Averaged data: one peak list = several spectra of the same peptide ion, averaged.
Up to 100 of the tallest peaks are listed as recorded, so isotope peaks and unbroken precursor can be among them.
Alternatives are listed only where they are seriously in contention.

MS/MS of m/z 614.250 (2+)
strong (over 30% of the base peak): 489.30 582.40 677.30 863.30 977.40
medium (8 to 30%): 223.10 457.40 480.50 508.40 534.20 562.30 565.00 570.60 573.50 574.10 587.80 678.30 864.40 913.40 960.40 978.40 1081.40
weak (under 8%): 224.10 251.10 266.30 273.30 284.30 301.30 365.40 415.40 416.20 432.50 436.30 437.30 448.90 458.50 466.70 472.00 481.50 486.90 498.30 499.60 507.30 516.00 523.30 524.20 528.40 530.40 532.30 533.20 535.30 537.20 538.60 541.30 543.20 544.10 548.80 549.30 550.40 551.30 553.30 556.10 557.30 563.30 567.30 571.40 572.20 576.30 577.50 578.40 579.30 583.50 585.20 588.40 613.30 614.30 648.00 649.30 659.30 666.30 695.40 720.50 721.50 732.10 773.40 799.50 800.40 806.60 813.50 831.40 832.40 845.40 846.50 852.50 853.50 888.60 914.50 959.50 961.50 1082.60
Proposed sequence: SYNWDM(ox)MHK [likely, 65%]; alternatively SYNWDMM(ox)HK [long shot, 30%]
Localization is not certain.
From protein: Ribonucleotide monophosphatase NagD (nagD, P0AF24)
Organism: Escherichia coli
Fragment matches for the first candidate:
- y7(2+), 489.30
- y5, 677.30
- y7, 977.40
- y6, 863.30
- y4, 562.30
- a2, 223.10
- y7 iso1, 978.40
- y6 iso1, 864.40
- y5 iso1, 678.30
- b8, 1081.40
- y8(2+), 570.60
- y7-17, 960.40
- b4-17, 534.20
- y5-18, 659.30
- b2, 251.10
- b4, 551.30
- y4 iso1, 563.30
- b8 iso1, 1082.60
- y6-18, 845.40
- b5, 666.30
- y2, 284.30
- y7-17 iso1, 961.50
- b5-17, 649.30
- b4-17 iso1, 535.30
- y6-18 iso1, 846.50

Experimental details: The sample originates from Escherichia coli. Ions fragmented via CID. Fragment masses are of low resolution, good to about 0.5 m/z.